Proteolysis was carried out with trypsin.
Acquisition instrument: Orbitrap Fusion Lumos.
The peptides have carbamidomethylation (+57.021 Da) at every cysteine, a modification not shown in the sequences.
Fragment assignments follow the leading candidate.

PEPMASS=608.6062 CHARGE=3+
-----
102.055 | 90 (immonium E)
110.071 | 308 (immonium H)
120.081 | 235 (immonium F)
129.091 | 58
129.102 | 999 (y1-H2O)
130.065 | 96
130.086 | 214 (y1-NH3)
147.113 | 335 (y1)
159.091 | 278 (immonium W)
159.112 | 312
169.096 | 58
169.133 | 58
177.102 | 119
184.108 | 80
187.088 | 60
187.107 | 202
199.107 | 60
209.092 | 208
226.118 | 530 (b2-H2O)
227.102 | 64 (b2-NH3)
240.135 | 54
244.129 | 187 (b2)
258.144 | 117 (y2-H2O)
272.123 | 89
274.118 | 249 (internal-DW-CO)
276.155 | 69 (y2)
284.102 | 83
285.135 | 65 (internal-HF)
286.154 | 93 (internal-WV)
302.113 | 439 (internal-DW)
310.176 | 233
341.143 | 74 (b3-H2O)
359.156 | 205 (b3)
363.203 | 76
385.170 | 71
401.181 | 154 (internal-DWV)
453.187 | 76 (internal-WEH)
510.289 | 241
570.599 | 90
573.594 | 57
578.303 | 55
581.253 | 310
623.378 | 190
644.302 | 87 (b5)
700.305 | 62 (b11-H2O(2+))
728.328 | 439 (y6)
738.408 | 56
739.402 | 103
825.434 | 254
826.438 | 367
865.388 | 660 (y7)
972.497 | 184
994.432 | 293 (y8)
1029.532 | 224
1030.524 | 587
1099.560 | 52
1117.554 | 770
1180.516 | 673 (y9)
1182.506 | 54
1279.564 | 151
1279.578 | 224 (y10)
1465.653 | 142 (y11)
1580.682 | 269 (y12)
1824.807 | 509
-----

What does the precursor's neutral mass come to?
1822.797 Da = 3 × (m/z − 1.00728).

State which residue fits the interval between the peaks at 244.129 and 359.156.
Observed 115.027, residue mass 115.027, matched to aspartate (D).

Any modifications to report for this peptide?
No.

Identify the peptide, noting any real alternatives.
DKDWVWEHFSSMEK
Confidence: 0.99

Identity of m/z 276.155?
m/z 276.155 is assigned as y2, that is, the last 2 residues (EK), charge 1+.